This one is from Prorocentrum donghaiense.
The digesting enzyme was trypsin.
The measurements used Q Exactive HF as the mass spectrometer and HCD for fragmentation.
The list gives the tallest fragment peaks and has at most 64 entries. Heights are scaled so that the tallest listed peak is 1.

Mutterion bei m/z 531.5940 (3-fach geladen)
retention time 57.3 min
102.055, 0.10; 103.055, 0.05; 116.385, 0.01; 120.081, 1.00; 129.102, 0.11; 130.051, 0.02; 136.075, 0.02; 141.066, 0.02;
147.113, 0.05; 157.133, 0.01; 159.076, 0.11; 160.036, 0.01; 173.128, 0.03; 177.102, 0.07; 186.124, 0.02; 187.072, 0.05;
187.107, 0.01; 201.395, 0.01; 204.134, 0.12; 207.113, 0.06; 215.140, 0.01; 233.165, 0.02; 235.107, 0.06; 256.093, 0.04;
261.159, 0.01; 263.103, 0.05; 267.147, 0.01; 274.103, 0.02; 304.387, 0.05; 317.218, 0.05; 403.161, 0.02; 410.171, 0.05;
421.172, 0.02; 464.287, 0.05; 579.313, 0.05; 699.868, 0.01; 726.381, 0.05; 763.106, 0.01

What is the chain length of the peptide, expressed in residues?
Number of residues: 14.

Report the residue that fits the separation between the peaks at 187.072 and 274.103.
The peaks are 87.031 apart, matching serine (S) with residue mass 87.032.

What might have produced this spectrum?
DASFLEGFFDFIGK
Probability correct: 99%
Could also be: -

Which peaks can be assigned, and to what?
120.081: imm(F); 204.134: y2; 159.076: a2; 129.102: y1-18; 102.055: imm(E); 207.113: int(SF-28); 235.107: int(SF); 726.381: y6; 187.072: b2; 263.103: int(FD); 317.218: y3; 410.171: int(FFD); 579.313: y5; 464.287: y4; 147.113: y1; 256.093: b3-18; 403.161: b4-18; 274.103: b3; 233.165: int(FL-28); 186.124: y2-18; 421.172: b4; 261.159: int(FL); 187.107: y2-17

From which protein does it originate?
Uncharacterized protein (PCOR1329_LOCUS42219, A0ABN9TUJ8, Prorocentrum cordatum), residues 38 to 51.

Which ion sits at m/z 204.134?
That peak, m/z 204.134, is y2: the last 2 residues (GK), charge 1+.

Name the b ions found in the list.
b2, b3 and b4.

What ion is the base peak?
It is imm(F) at m/z 120.081: the immonium ion of phenylalanine.